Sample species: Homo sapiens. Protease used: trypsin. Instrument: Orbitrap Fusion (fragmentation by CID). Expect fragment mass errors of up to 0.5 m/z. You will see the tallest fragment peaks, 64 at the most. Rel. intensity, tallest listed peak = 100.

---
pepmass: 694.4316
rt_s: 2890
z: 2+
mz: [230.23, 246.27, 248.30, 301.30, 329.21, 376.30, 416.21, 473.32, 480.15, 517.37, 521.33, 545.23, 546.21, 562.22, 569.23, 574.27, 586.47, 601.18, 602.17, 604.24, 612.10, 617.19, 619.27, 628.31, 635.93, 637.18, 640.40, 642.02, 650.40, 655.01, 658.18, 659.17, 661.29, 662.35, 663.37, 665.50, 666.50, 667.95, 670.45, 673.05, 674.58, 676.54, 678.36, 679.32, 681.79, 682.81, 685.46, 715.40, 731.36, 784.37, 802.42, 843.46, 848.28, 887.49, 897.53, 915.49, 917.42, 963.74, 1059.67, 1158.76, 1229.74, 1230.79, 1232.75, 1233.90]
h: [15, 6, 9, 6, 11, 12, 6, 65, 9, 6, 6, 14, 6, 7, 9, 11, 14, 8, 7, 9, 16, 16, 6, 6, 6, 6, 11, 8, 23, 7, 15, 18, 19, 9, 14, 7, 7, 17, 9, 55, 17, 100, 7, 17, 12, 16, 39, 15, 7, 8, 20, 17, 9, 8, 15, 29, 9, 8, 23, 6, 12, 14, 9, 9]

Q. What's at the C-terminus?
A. K = lysine.

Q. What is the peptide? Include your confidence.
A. [TMT6plex]-VSEK[Acetyl]SLPK[TMT6plex]
Probability: 99%

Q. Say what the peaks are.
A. a1 at 301.30, b1 at 329.21, y1 at 376.30, b2 at 416.21, y2 at 473.32, a3 at 517.37, y7-18^2+ at 521.33, b3 at 545.23, b3 isotope at 546.21, y3 at 586.47, y4 at 673.05, p-18^2+ at 685.46, b4 at 715.40, b5-18 at 784.37, b5 at 802.42, y5 at 843.46, a6 at 887.49, b6-18 at 897.53, b6 at 915.49, y7 at 1059.67

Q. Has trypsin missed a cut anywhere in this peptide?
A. It has none.

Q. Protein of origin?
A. PHD finger protein 20 (PHF20, Q9BVI0), residues 208 to 215.

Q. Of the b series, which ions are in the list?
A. b1, b2, b3, b4, b5 and b6.

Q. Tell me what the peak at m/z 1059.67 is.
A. m/z 1059.67: y7, the last 7 residues (SEKSLPK), charge 1+.